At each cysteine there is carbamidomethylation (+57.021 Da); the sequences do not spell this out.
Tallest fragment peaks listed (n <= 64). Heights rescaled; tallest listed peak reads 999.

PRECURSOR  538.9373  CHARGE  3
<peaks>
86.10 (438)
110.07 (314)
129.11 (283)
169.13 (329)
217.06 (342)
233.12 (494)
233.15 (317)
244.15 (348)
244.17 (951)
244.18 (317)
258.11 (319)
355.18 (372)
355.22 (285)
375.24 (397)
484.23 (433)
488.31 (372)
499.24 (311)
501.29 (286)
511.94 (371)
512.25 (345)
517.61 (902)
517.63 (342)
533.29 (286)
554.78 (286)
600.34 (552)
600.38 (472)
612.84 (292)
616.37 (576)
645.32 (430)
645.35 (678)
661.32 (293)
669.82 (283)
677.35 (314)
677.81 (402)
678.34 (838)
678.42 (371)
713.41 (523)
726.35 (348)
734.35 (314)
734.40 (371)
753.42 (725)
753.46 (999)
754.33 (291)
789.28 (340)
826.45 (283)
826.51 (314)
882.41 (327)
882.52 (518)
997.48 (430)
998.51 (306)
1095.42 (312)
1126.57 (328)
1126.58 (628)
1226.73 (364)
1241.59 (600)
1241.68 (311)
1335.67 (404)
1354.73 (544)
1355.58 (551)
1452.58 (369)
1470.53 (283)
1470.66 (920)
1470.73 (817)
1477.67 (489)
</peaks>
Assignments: {"244.17": "y2 +PK", "501.29": "y4 +QE", "600.34": "y5 +V", "713.41": "y6 +I", "826.51": "y7 +L", "612.84": "y10++ +CTH", "677.35": "y11++ +E", "734.35": "y12++ +N", "789.28": "b6", "484.23": "y4-NH3", "1335.67": "y11-H2O", "677.81": "b11-NH3++", "86.10": "immonium L/I"}
Call: M(+15.99)NECTHLIVQEPK
Probability correct: 99%
Molecular formula: C67H111N19O23S2; Calculated mass: 1613.7542 Da; Bonds covered: 8 of 12; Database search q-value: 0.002; Precursor neutral mass: 1613.790 Da; Order not shown by the fragments: C4-H6, Q10-E11, P12-K13

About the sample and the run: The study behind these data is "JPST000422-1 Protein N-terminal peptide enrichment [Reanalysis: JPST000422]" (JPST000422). Sample details: run type: fraction series; organism: Homo sapiens; strain: HEK293T; material: cells; extract: TrypN digest, SCX salt gradient fractionation; fraction: SCX fraction 29. Protease: trypsin. Recorded on Orbitrap Fusion Lumos.